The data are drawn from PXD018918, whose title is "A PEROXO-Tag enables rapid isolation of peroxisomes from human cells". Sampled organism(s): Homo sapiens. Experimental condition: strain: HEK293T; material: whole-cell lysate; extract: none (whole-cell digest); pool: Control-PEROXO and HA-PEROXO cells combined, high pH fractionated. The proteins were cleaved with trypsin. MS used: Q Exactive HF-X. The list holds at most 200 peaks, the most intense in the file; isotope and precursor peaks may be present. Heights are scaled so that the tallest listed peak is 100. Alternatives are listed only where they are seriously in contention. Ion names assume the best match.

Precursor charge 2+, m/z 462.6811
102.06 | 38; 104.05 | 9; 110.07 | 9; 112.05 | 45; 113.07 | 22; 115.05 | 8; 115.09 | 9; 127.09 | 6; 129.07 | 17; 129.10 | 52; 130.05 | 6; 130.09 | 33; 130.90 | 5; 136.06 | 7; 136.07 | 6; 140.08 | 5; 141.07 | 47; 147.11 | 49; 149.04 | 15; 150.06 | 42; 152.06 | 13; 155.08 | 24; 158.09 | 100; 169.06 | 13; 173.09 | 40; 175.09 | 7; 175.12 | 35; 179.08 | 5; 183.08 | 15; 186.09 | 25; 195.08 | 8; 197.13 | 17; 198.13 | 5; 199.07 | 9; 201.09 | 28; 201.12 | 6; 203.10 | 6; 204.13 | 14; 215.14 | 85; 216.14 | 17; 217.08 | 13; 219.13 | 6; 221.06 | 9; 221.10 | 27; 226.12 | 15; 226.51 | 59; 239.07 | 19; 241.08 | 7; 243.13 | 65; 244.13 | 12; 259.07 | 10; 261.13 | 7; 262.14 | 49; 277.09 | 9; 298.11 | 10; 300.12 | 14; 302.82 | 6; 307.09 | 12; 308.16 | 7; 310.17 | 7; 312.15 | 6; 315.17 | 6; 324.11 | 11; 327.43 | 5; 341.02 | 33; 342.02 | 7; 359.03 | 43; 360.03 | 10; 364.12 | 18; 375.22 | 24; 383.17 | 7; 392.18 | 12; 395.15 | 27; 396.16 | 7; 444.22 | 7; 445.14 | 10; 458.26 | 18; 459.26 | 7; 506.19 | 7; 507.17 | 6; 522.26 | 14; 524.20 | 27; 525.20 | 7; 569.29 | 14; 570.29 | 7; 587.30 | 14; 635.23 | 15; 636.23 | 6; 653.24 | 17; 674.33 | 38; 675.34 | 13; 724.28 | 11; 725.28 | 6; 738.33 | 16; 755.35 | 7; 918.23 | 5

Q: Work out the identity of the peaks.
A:
- a1, 102.06
- y1-17, 158.09
- a2, 173.09
- y1, 175.12
- b2-18, 183.08
- b2, 201.09
- a3, 244.13
- y2-17, 307.09
- y2, 324.11
- y3, 395.15
- y3 M+1, 396.16
- y4-18, 506.19
- y4-17, 507.17
- y4, 524.20
- y4 M+1, 525.20
- y5-18, 635.23
- y5-18 M+1, 636.23
- y5, 653.24
- y6, 724.28
- y6 M+1, 725.28

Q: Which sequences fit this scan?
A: EAAEEAC[Methylthio]R (confidence 0.99)

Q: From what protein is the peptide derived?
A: Mitochondrial intermediate peptidase (MIPEP, Q99797), residues 136 to 143.

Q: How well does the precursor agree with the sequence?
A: The expected m/z is 462.6811, making the error -0.1 ppm.

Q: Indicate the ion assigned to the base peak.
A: Ion y1-17 is the peak at m/z 158.09: the last residue (R), charge 1+ after loss of ammonia.